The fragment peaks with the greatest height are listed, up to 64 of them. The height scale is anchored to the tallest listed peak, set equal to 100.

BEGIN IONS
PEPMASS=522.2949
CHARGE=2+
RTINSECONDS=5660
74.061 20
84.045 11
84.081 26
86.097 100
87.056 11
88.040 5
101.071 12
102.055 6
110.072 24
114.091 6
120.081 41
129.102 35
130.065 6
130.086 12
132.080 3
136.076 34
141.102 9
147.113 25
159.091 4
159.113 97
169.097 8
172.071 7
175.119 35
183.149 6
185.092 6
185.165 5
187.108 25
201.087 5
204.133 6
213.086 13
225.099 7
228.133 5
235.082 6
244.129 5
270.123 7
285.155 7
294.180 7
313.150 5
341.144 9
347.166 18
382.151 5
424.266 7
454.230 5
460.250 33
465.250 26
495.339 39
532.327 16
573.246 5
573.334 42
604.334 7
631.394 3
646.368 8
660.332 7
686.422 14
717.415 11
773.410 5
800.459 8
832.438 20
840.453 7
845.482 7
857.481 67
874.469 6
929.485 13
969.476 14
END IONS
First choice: SVGNLILGDR
Posterior probability: 0.99
Chemical formula: C44H78N14O15 | Theoretical neutral mass: 1042.5771 Da | Precursor error: -1.8 ppm | Matched intensity: 48% | Bond coverage: 7 of 9 | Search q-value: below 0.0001 | Protein match: ATPase family gene 2 protein (AFG2, P32794) | Residues: 104-113
Fragment assignments:
- Imm-L/I, 86.10
- a2+, 159.11
- y8+, 857.48
- y5+, 573.33
- y1+, 175.12
- y4+, 460.25
- b2+, 187.11
- y3+, 347.17
- y6+, 686.42
- Imm-N, 87.06
- b4-NH3+, 341.14
- b2-H2O+, 169.10
- y7+, 800.46
- y8-NH3+, 840.45
- internal GNL, 285.16
- internal GN, 172.07
- internal NL, 228.13
- b5-NH3+, 454.23
- Imm-D, 88.04
- b3+, 244.13

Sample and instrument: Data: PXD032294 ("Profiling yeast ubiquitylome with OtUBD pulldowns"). Source species: Saccharomyces cerevisiae. Recorded for this sample: material: whole cell lysate, affinity pulldown eluate; medium: YPD; time: mid-exponential phase. Proteolysis was carried out with trypsin. The measurements were made on Q Exactive.